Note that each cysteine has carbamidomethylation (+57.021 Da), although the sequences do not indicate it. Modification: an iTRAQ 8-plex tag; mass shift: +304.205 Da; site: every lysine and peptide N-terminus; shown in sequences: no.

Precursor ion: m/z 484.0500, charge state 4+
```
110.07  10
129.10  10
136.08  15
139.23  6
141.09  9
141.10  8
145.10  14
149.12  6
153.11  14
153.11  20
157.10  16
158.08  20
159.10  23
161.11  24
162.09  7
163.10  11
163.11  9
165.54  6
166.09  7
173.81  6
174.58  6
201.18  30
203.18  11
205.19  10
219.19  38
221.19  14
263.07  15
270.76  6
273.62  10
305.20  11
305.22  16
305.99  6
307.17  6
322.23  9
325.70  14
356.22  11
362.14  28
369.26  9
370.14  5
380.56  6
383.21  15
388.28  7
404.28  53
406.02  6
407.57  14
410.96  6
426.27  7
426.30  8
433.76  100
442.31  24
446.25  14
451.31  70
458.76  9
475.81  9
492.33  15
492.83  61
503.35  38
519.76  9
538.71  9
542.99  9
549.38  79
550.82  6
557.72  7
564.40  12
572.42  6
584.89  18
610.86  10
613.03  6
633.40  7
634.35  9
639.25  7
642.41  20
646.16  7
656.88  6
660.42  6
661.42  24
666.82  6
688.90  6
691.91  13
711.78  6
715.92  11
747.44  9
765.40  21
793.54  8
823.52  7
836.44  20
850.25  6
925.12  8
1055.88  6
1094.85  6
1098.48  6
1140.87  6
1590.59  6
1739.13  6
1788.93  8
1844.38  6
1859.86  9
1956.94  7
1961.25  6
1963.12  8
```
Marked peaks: y1 +K at 451.31 | y2^2 +K at 442.31 | y3^2 +T at 492.83 | y4^2 +L at 549.38 | y5^2 +A at 584.89 | y6^2 +D at 642.41 | y7^2 +M[Oxidation] at 715.92 | b1 +V at 404.28 | b2 +V at 503.35 | b4 +M[Oxidation]D at 765.40 | b5 +A at 836.44 | y6-H2O^2 at 633.40 | internal VM[Oxidation]D at 362.14 | whole tag at 305.22
Candidate: VVM[Oxidation]DALTKK, 0.99
PTMs: oxidation on M3
Theoretical neutral mass: 1932.1846 Da
Precursor mass error: -7.1 ppm
Explained intensity: 33%
Bonds covered: 8 of 8
Precursor neutral mass: 1932.171 Da

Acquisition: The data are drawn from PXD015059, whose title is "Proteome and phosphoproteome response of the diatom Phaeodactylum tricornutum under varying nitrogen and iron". The sample was obtained from Phaeodactylum tricornutum. The sample: material: cells; fraction: fraction 2. Instrument | LTQ Orbitrap Velos.